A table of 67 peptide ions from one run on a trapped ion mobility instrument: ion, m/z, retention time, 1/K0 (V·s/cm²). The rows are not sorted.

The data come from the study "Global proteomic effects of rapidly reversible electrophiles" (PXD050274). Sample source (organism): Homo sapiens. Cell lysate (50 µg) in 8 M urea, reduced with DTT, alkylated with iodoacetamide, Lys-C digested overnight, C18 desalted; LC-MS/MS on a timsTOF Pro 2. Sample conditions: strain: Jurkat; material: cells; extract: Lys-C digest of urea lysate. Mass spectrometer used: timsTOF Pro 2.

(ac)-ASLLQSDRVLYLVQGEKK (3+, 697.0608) RT 40.9 min; 1/K0 = 0.947
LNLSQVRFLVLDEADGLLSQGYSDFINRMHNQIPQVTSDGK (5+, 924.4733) RT 56.6 min; 1/K0 = 1.042
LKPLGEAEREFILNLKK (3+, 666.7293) RT 34.3 min; 1/K0 = 0.882
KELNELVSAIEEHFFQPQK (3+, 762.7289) RT 46.1 min; 1/K0 = 0.951
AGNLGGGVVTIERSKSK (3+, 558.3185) RT 21.4 min; 1/K0 = 0.826
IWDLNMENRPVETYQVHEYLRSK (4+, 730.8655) RT 33.3 min; 1/K0 = 0.927
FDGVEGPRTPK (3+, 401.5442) RT 20.2 min; 1/K0 = 0.737
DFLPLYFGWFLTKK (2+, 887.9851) RT 54.0 min; 1/K0 = 1.166
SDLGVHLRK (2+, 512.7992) RT 18.6 min; 1/K0 = 0.841
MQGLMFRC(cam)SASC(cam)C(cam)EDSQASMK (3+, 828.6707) RT 28.1 min; 1/K0 = 0.941
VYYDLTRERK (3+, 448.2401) RT 20.6 min; 1/K0 = 0.715
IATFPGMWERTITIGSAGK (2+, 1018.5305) RT 39.6 min; 1/K0 = 1.221
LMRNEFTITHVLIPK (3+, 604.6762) RT 33.7 min; 1/K0 = 0.907
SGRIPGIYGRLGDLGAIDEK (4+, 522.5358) RT 33.8 min; 1/K0 = 0.822
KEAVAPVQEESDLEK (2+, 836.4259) RT 22.0 min; 1/K0 = 1.010
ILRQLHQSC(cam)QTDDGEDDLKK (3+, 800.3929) RT 18.7 min; 1/K0 = 0.947
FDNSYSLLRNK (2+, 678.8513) RT 26.7 min; 1/K0 = 0.980
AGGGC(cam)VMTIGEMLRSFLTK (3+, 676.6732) RT 52.2 min; 1/K0 = 0.880
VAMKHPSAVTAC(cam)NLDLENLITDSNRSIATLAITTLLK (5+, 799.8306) RT 51.9 min; 1/K0 = 0.940
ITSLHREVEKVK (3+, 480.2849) RT 15.8 min; 1/K0 = 0.754
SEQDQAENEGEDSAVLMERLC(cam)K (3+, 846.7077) RT 31.4 min; 1/K0 = 1.032
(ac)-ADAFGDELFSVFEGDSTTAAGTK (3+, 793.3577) RT 56.1 min; 1/K0 = 1.006
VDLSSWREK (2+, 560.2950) RT 25.9 min; 1/K0 = 0.901
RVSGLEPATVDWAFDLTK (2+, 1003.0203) RT 41.5 min; 1/K0 = 1.156
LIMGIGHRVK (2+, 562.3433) RT 21.6 min; 1/K0 = 0.919
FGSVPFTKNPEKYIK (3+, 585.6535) RT 28.6 min; 1/K0 = 0.859
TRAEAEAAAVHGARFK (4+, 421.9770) RT 18.1 min; 1/K0 = 0.721
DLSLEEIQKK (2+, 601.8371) RT 26.9 min; 1/K0 = 0.925
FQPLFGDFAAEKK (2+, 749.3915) RT 35.4 min; 1/K0 = 1.048
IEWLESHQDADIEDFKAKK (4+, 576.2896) RT 29.6 min; 1/K0 = 0.842
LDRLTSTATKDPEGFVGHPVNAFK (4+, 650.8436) RT 29.0 min; 1/K0 = 0.950
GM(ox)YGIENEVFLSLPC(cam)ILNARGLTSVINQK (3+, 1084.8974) RT 51.6 min; 1/K0 = 1.090
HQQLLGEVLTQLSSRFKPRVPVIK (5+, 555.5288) RT 42.5 min; 1/K0 = 0.820
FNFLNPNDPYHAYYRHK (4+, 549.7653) RT 30.2 min; 1/K0 = 0.798
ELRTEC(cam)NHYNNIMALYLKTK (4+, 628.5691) RT 31.8 min; 1/K0 = 0.897
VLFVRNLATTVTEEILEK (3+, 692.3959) RT 46.8 min; 1/K0 = 0.925
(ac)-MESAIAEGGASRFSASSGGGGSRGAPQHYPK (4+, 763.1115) RT 28.0 min; 1/K0 = 1.012
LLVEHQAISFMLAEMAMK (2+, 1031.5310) RT 47.2 min; 1/K0 = 1.221
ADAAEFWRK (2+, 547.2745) RT 25.8 min; 1/K0 = 0.869
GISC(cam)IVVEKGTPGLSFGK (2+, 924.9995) RT 33.8 min; 1/K0 = 1.171
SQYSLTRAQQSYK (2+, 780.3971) RT 20.8 min; 1/K0 = 1.060
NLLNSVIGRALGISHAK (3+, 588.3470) RT 41.2 min; 1/K0 = 0.853
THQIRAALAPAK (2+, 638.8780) RT 16.8 min; 1/K0 = 0.919
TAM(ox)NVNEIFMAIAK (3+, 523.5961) RT 46.2 min; 1/K0 = 0.773
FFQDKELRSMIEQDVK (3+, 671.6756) RT 34.4 min; 1/K0 = 0.891
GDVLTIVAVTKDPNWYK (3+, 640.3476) RT 39.2 min; 1/K0 = 0.876
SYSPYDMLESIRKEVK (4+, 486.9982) RT 39.4 min; 1/K0 = 0.722
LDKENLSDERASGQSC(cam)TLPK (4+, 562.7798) RT 20.9 min; 1/K0 = 0.854
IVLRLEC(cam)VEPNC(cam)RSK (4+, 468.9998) RT 27.7 min; 1/K0 = 0.764
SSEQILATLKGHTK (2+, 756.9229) RT 25.7 min; 1/K0 = 1.056
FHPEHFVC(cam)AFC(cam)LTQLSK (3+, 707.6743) RT 36.0 min; 1/K0 = 0.946
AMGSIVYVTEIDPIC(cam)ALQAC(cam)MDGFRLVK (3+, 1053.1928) RT 53.4 min; 1/K0 = 1.080
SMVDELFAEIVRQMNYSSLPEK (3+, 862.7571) RT 56.0 min; 1/K0 = 1.012
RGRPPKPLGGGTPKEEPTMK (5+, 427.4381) RT 16.2 min; 1/K0 = 0.761
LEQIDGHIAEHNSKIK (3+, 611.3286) RT 19.7 min; 1/K0 = 0.846
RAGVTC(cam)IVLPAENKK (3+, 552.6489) RT 24.0 min; 1/K0 = 0.854
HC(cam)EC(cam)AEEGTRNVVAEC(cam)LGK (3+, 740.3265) RT 23.3 min; 1/K0 = 0.963
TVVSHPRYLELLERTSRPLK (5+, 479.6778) RT 29.6 min; 1/K0 = 0.799
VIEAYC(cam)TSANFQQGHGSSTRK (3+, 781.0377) RT 21.7 min; 1/K0 = 0.923
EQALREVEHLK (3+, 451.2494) RT 21.5 min; 1/K0 = 0.732
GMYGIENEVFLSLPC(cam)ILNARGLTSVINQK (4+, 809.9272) RT 53.3 min; 1/K0 = 1.009
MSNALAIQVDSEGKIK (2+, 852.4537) RT 29.0 min; 1/K0 = 1.133
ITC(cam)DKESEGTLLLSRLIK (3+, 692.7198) RT 36.7 min; 1/K0 = 0.972
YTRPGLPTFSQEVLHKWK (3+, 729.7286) RT 32.3 min; 1/K0 = 0.980
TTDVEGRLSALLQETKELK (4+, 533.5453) RT 39.9 min; 1/K0 = 0.820
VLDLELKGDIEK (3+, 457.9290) RT 30.9 min; 1/K0 = 0.801
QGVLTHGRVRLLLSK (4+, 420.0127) RT 25.2 min; 1/K0 = 0.759